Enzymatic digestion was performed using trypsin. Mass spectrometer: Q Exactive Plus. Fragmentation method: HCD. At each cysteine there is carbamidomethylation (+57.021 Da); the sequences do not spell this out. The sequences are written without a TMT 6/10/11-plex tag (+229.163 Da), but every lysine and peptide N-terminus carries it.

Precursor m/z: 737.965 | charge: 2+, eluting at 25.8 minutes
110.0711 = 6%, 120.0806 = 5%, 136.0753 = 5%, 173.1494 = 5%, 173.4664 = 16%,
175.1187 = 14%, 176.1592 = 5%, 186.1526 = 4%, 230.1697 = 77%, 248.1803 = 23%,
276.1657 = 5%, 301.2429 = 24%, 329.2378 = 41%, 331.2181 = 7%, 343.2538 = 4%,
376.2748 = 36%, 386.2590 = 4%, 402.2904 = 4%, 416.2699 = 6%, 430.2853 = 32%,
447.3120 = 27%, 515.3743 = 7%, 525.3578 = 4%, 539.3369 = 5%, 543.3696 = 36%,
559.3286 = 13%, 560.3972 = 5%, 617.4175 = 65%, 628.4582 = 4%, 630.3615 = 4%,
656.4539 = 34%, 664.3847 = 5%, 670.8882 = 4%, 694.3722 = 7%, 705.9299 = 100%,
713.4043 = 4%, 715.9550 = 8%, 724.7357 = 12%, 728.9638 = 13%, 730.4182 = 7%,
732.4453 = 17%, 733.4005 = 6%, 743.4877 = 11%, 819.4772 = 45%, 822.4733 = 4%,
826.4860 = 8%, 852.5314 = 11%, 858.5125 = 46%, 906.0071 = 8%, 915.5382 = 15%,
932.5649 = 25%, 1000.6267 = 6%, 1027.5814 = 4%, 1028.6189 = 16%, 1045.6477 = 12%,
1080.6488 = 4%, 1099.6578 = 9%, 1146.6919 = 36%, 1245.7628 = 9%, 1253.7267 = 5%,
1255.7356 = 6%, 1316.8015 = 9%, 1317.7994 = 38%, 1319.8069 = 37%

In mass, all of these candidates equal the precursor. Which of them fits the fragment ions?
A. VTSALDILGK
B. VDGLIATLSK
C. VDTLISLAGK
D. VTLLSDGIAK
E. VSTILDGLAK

Answer: D

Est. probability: 0.99
Peak labels:
230.1697,cleaved tag
301.2429,a1
329.2378,b1
376.2748,y1
402.2904,a2
430.2853,b2
447.3120,y2
515.3743,a3
525.3578,b3-H2O
543.3696,b3
560.3972,y3
617.4175,y4
628.4582,a4
656.4539,b4
728.9638,p-H2O^2
732.4453,y5
743.4877,b5
819.4772,y6
858.5125,b6
915.5382,b7
932.5649,y7
1000.6267,a8
1028.6189,b8
1045.6477,y8
1099.6578,b9
1146.6919,y9